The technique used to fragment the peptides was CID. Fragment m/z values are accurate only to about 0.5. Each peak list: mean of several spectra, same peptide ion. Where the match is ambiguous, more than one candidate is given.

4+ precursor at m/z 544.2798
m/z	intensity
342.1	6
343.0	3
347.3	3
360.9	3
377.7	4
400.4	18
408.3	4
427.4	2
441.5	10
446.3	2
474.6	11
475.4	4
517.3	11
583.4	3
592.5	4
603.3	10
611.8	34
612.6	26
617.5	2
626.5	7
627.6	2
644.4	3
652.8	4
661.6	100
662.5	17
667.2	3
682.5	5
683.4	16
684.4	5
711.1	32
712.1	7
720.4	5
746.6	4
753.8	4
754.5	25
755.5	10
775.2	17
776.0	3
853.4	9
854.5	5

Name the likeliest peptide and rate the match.
#1 (+229.16)-GIPEGAVVC(+57.02)NVEHHVGDR	very strong

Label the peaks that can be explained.
347.3 y3, 400.4 b2, 441.5 y11^3, 446.3 y4, 517.3 y14^3, 583.4 y5, 603.3 y10-17^2 or y10-18^2, 611.8 y10^2, 626.5 b4, 627.6 b4 M+1, 661.6 y11^2, 683.4 b5, 684.4 b5 M+1, 711.1 y12^2, 720.4 y6, 746.6 y13^2, 754.5 b6, 755.5 b6 M+1, 775.2 y14^2, 853.4 b7, 854.5 b7 M+1

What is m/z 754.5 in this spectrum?
The ion at m/z 754.5 is b6, corresponding to the first 6 residues (GIPEGA), charge 1+.